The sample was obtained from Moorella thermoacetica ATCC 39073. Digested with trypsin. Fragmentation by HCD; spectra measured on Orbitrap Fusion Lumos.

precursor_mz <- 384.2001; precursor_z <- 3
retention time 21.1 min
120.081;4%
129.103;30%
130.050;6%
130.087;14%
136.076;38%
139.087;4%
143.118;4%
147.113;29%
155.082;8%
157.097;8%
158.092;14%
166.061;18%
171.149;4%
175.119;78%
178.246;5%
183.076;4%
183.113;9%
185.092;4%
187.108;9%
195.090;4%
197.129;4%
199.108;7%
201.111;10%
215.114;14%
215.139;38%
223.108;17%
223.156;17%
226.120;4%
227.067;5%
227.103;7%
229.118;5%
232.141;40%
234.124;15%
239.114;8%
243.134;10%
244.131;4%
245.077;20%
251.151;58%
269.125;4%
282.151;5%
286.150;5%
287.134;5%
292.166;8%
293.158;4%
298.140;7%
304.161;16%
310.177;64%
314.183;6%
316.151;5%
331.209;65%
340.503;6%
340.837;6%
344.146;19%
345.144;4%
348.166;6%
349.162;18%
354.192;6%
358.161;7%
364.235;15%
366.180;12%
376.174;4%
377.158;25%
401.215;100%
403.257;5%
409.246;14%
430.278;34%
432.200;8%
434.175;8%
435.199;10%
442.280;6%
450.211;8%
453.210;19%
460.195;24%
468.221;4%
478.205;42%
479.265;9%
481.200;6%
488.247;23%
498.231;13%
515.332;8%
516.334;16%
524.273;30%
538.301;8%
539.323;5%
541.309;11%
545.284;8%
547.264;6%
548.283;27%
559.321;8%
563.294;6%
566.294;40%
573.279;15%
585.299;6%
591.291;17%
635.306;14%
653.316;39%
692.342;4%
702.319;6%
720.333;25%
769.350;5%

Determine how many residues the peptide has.
Its length is 10 residues.

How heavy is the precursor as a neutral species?
First m/z − 1.00728, then × 3: 1149.578 Da.

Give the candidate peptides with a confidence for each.
IHIDSPSPER (0.99)

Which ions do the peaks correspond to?
y1 at 175.119; y2 at 304.161; y3 at 401.215; y3 2+ at 201.111; y4 at 488.247; y5 at 585.299; b2 at 251.151; b3 at 364.235; b4 at 479.265; b5 at 566.294; y1-NH3 at 158.092; y2-H2O at 286.150; y2-NH3 at 287.134; y7-H2O at 769.350; b5-H2O at 548.283; a2 at 223.156; a5 at 538.301; int. IDS-H2O at 298.140; int. IDS at 316.151; int. HID at 366.180; int. HIDS at 453.210

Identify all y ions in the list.
y1, y2, y3, y4 and y5.